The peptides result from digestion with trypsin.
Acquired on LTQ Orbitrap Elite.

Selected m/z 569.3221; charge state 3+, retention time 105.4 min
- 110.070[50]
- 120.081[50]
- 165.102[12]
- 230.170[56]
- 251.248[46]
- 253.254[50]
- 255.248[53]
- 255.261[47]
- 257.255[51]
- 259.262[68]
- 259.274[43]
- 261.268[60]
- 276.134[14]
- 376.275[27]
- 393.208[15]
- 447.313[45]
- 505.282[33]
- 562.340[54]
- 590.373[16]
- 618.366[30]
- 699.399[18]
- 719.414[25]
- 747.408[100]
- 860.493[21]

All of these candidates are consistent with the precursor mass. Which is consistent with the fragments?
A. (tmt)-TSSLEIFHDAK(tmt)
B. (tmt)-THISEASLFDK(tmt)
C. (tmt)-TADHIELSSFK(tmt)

The answer is (tmt)-TSSLEIFHDAK(tmt), option A.

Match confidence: confident
Interpreted peaks:
  376.275 y1 +K(tmt)
  447.313 y2 +A
  562.340 y3 +D
  699.399 y4 +H
  505.282 b3 +(tmt)-TSS
  618.366 b4 +L
  747.408 b5 +E
  860.493 b6 +I
  590.373 a4
  719.414 a5
  110.070 immonium H
  120.081 immonium F
  230.170 whole tag